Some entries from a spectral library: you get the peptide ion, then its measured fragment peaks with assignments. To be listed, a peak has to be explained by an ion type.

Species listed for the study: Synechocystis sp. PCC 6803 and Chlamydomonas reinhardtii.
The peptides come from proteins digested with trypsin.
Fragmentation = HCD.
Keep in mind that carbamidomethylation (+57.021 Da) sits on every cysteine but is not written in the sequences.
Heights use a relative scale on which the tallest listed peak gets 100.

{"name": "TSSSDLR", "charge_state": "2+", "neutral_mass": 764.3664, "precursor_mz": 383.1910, "masses": [161.092, 288.203, 490.264, 577.292, 664.324], "heights": [45, 100, 30, 51, 28], "annotation": ["a2", "y2", "y4", "y5", "y6"]}
Chance of being right: 99%

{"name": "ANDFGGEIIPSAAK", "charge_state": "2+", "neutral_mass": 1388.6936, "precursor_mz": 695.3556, "masses": [120.081, 186.087, 284.087, 301.113, 327.166, 357.173, 473.271, 586.355, 699.437, 885.503, 942.522, 1089.595, 1204.622], "heights": [15, 26, 10, 50, 12, 15, 100, 16, 12, 17, 61, 12, 9], "annotation": ["immonium F", "b2", "b3-NH3", "b3", "PSAA internal", "GGEI internal", "y5", "y6", "y7", "y9", "y10", "y11", "y12"]}
Chance of being right: 99%

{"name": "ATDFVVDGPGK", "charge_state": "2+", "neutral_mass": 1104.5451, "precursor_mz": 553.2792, "masses": [120.081, 145.097, 173.092, 270.108, 288.116, 358.207, 572.304, 671.369, 818.438, 933.464], "heights": [30, 60, 48, 34, 26, 100, 32, 64, 56, 65], "annotation": ["immonium F", "a2", "b2", "b3-H2O", "b3", "y4", "y6", "y7", "y8", "y9"]}
Chance of being right: 99%

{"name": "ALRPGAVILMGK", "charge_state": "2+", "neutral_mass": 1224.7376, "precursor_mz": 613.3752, "masses": [129.102, 130.086, 147.112, 186.124, 204.134, 335.173, 389.752, 448.259, 604.370, 637.414, 665.407, 750.497, 778.491, 863.579, 885.520, 891.573, 994.621, 1022.606, 1079.631], "heights": [24, 15, 32, 18, 77, 48, 10, 20, 10, 16, 59, 38, 100, 45, 18, 71, 39, 43, 21], "annotation": ["y1-H2O", "y1-NH3", "y1", "y2-H2O", "y2", "y3", "b8++", "y4", "parent-H2O++", "a7", "b7", "a8", "b8", "a9", "y9", "b9", "a10", "b10", "b11"]}
Chance of being right: 99%